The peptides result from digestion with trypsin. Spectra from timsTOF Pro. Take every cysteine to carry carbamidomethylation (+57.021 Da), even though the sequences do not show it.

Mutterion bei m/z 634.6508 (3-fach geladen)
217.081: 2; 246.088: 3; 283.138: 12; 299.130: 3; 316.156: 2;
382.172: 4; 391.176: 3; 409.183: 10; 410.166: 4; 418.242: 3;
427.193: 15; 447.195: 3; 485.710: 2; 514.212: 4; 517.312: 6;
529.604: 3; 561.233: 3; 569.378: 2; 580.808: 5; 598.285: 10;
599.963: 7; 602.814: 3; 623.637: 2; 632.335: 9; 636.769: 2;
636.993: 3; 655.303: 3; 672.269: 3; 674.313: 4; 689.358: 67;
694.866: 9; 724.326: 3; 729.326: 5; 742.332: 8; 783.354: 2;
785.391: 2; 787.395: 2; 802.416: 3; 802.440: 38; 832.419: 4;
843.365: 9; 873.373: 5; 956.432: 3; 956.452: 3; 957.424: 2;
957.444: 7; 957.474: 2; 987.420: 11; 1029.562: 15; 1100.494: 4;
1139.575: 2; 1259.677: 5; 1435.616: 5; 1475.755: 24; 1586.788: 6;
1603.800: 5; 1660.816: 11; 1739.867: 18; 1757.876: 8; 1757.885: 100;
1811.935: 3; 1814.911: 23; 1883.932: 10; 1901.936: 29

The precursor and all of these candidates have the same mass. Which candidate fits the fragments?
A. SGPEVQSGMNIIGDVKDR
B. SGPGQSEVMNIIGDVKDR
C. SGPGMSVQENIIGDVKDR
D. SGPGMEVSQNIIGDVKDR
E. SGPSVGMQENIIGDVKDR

B; SGPGQSEVMNIIGDVKDR. Ion matches (b and y): 15 for A, 21 for B, 15 for C, 15 for D and 13 for E.

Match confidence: very high
What each peak is:
m/z 217.081: SE internal
m/z 283.138: PGQ internal
m/z 299.130: b4
m/z 409.183: b5-H2O
m/z 410.166: b5-NH3
m/z 418.242: y3
m/z 427.193: b5
m/z 517.312: y4
m/z 580.808: y10 2+
m/z 598.285: PGQSEV internal
m/z 632.335: y5
m/z 689.358: y6
m/z 694.866: y12 2+
m/z 724.326: b8-H2O
m/z 742.332: b8
m/z 802.416: y14 2+
m/z 802.440: y7
m/z 873.373: b9
m/z 987.420: b10
m/z 1029.562: y9
m/z 1100.494: b11
m/z 1259.677: y11
m/z 1475.755: y13
m/z 1586.788: y14-NH3
m/z 1603.800: y14
m/z 1660.816: y15
m/z 1739.867: y16-H2O
m/z 1757.885: y16
m/z 1814.911: y17
m/z 1901.936: prec